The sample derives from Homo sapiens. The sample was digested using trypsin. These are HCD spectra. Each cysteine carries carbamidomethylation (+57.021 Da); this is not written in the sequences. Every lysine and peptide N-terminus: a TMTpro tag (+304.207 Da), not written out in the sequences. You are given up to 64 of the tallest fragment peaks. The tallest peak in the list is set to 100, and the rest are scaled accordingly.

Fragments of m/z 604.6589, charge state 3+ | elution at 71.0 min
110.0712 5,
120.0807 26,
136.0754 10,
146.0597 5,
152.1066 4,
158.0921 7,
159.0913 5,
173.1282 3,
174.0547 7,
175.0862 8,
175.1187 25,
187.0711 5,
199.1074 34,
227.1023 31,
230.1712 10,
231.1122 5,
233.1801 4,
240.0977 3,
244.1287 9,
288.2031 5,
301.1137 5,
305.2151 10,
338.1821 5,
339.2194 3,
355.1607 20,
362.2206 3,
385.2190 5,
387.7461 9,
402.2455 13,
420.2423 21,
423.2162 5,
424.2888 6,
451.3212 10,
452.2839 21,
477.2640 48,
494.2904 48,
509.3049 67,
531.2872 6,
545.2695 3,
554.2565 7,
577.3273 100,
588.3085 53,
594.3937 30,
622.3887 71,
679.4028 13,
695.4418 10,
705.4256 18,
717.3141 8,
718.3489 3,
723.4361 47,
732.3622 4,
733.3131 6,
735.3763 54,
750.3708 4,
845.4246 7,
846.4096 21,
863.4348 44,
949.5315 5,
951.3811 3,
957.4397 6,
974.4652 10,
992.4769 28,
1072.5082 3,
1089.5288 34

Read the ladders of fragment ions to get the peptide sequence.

Taking the precursor at m/z 604.6589 with its charge of 3+, we get a neutral mass of 1810.955 Da.

y-ion series, C-terminus onward, starting at 19.018 (water plus a proton):
y1 175.1187: +156.1009 = R
y2 288.2031: +113.0844 = L/I
y3 402.2455: +114.0424 = N
y4 531.2872: +129.0417 = E
y5 588.3085: +57.0213 = G
y6 735.3763: +147.0678 = F
y7 863.4348: +128.0585 = Q
y8 992.4769: +129.0421 = E
y9 1089.5288: +97.0519 = P
Final y -> MH+: 722.43 = a gap, not read here

b series, read from the N-terminus, beginning at a proton (1.007):
b1 452.2839: +451.2766 = F with the terminal +304.21
b2 509.3049: +57.0210 = G
b3 622.3887: +113.0838 = L/I
b4 723.4361: +101.0474 = T
b6 949.5315: +226.0954 = a mass that would fit E + P

The spectrum is assigned to FGLTPEQFGENLR, calculated mass 1810.954 Da. The ladders do not distinguish L from I.

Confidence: 0.99
Fragment assignments:
- 622.3887: b3
- 509.3049: b2
- 735.3763: y6
- 588.3085: y5
- 723.4361: b4
- 863.4348: y7
- 1089.5288: y9
- 199.1074: internal TP
- 227.1023: internal PE
- 594.3937: a3
- 992.4769: y8
- 120.0807: imm F
- 175.1187: y1
- 452.2839: b1
- 846.4096: y7-NH3
- 355.1607: internal PEQ
- 705.4256: b4-H2O
- 402.2455: y3
- 974.4652: y8-H2O
- 695.4418: a4
- 305.2151: intact tag
- 845.4246: y7-H2O
- 158.0921: y1-NH3
- 531.2872: y4
- 424.2888: a1
- 385.2190: y3-NH3
- 423.2162: y7-H2O²⁺
- 301.1137: internal GEN
- 949.5315: b6
- 187.0711: internal GE
- 288.2031: y2
- 1072.5082: y9-NH3
- 545.2695: y9²⁺
- 718.3489: y6-NH3